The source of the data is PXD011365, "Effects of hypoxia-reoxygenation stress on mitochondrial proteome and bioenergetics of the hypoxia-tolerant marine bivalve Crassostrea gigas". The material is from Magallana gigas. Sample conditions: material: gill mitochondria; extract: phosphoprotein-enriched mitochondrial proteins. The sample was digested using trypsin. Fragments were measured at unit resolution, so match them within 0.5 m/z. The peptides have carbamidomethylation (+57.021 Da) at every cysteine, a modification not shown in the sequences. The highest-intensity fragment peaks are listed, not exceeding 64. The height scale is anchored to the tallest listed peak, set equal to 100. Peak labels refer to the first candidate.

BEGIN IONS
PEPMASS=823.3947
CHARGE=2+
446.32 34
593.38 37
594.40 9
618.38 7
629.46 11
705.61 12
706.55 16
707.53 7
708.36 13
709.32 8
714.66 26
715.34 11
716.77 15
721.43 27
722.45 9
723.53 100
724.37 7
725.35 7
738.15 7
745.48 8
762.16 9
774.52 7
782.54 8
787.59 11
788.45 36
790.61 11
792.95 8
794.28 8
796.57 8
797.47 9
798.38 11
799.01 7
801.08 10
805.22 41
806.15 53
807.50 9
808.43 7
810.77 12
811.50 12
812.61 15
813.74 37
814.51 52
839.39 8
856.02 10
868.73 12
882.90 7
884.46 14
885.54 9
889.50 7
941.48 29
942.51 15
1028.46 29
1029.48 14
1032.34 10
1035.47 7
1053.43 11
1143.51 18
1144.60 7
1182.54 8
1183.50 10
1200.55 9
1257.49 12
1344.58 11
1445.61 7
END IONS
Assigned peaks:
* 446.32 = y4
* 593.38 = y5
* 594.40 = y5 isotope
* 618.38 = b6
* 629.46 = y11^2
* 721.43 = y6
* 722.45 = y6 isotope
* 723.53 = y13^2
* 814.51 = p-H2O^2
* 884.46 = y7
* 885.54 = y7 isotope
* 941.48 = y8
* 942.51 = y8 isotope
* 1028.46 = y9
* 1029.48 = y9 isotope
* 1035.47 = b10-H2O
* 1053.43 = b10
* 1143.51 = y10
* 1144.60 = y10 isotope
* 1182.54 = b11-H2O
* 1183.50 = b11-NH3
* 1200.55 = b11
* 1257.49 = b12 or y11
* 1344.58 = y12
* 1445.61 = y13
Rank 1: SITSNDSGYQFGTLR
Confidence in the match: very high
Monoisotopic mass: 1644.7744 Da | Precursor error: +0.3 ppm | Share of listed intensity explained: 49% | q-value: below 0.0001 | Observed mass: 1644.775 Da | Order not fixed by the main ion series: S1-I2, G12-R15